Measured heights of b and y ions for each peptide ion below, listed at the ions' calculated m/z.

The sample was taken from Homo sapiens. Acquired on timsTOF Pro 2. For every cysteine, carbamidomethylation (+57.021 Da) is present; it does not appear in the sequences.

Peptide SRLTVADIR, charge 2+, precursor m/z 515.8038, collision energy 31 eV
[743.405,100] [b7]
[288.203,88] [y2]
[674.383,19] [y6]
[557.341,18] [b5]
[458.272,8] [b4]
[628.378,6] [b6]
[474.267,6] [y4]
[573.336,3] [y5]
[787.467,3] [y7]

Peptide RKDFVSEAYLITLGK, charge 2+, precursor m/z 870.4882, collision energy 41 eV
[418.266,100] [y4]
[1193.678,96] [y11]
[1536.842,90] [b13]
[1096.542,71] [b9]
[317.218,56] [y3]
[644.434,56] [y6]
[547.299,54] [b4]
[646.367,52] [b5]
[285.203,46] [b2]
[400.230,42] [b3]
[933.479,42] [b8]
[1423.758,38] [b12]
[531.350,29] [y5]
[862.442,23] [b7]
[1322.710,23] [b11]
[1209.626,21] [b10]

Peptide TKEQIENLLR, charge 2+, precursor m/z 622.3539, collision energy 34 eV
[644.373,100] [y5]
[885.515,71] [y7]
[1014.558,69] [y8]
[359.193,48] [b3]
[757.457,45] [y6]
[600.335,42] [b5]
[515.330,34] [y4]
[230.150,31] [b2]
[487.251,27] [b4]
[1069.589,24] [b9]
[956.505,24] [b8]
[401.287,22] [y3]
[288.203,19] [y2]
[729.378,7] [b6]

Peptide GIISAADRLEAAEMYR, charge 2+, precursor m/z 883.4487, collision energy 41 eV
[628.330,100] [b7]
[469.223,88] [y3]
[1168.632,50] [b12]
[740.340,46] [y6]
[513.303,42] [b6]
[982.466,42] [y8]
[1297.675,42] [b13]
[1428.715,42] [b14]

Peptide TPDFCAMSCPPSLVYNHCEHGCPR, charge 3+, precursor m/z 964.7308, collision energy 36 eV
[1290.029,100] [y21++]
[272.172,87] [y2]
[1035.441,48] [y17++]
[1100.961,25] [y18++]
[1136.479,21] [y19++]
[915.356,19] [y7]

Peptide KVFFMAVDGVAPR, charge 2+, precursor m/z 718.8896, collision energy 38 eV
[343.209,100] [y3]
[724.385,67] [b6]
[614.326,64] [y6]
[784.431,58] [y8]
[1209.609,58] [y11]
[915.472,56] [y9]
[375.239,50] [b3]
[1062.540,42] [y10]
[653.348,40] [b5]
[499.299,35] [y5]
[522.307,32] [b4]
[1308.677,32] [y12]
[713.394,21] [y7]
[823.453,19] [b7]
[272.172,17] [y2]
[938.480,15] [b8]

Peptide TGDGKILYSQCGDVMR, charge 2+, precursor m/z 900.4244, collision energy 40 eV
[1228.545,100] [y10]
[405.228,97] [y3]
[459.220,89] [b5]
[1115.461,77] [y9]
[1341.629,53] [y11]
[1494.689,51] [b14]
[572.304,49] [b6]
[848.451,41] [b8]
[685.388,36] [b7]
[1395.621,34] [b13]
[1469.724,34] [y12]
[577.276,31] [y5]
[1063.542,23] [b10]
[331.125,12] [b4]
[737.307,12] [y6]
[865.365,12] [y7]
[952.398,12] [y8]
[1526.745,11] [y13]

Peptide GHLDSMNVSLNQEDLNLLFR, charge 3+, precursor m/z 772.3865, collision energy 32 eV
[471.211,100] [b9++]
[827.380,74] [b15++]
[584.774,71] [b11++]
[854.383,66] [b8]
[940.944,62] [b17++]
[641.271,61] [b6]
[435.271,60] [y3]
[890.509,55] [y7]
[574.309,53] [y9++]
[1261.654,50] [y10]
[510.231,49] [b5]
[713.325,48] [b13++]
[755.314,43] [b7]
[322.187,39] [y2]
[548.355,39] [y4]
[941.415,39] [b9]
[662.398,38] [y5]
[648.804,33] [b12++]
[378.161,28] [b7++]
[997.486,27] [b18++]
[427.695,24] [b8++]
[1019.552,20] [y8]
[1168.542,20] [b11]
[1004.494,18] [y17++]
[775.482,12] [y6]
[1147.611,12] [y9]
[1461.770,11] [y12]
[1054.499,10] [b10]
[1296.600,10] [b12]
[1374.738,9] [y11]

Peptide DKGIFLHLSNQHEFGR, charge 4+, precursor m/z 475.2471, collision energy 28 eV
[379.209,100] [y3]
[612.797,63] [y10++]
[444.210,63] [y7++]
[508.251,56] [y4]
[487.726,54] [y8++]
[506.285,46] [b9++]
[974.444,34] [y8]
[811.446,34] [b7]
[561.303,31] [b5]
[674.387,31] [b6]
[323.159,26] [y5++]
[669.339,25] [y11++]
[887.412,23] [y7]
[544.268,22] [y9++]
[627.336,22] [b11++]
[414.235,19] [b4]
[1087.528,17] [y9]
[645.310,9] [y5]